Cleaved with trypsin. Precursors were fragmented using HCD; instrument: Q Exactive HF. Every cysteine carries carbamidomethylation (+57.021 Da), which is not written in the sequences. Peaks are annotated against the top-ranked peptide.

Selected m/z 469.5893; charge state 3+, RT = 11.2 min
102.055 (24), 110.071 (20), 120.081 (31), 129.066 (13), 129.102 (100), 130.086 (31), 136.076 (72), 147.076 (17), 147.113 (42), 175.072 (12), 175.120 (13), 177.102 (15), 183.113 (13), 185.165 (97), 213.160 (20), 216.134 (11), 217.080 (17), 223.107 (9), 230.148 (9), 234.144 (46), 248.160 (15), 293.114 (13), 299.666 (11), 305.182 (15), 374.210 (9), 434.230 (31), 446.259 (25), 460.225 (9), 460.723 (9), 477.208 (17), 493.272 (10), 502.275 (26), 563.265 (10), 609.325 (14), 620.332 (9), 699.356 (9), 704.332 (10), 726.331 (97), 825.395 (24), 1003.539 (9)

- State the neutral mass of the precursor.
  First m/z − 1.00728, then × 3: 1405.746 Da.

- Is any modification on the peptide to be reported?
  No modification to report.

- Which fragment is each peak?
  147.113 [y1] | 248.160 [y2] | 446.259 [y4] | 609.325 [y5] | 1003.539 [y9] | 502.275 [y9^2] | 175.072 [b2] | 299.666 [b6^2] | 699.356 [b7] | 129.102 [y1-H2O] | 130.086 [y1-NH3] | 230.148 [y2-H2O] | 493.272 [y9-H2O^2] | 147.076 [a2] | 136.076 [Y immonium]

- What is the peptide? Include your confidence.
  SSTKPPTVYPTTK
Est. probability: 99%

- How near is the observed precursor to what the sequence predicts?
  Theory gives m/z 469.5890; the error is then +0.6 ppm.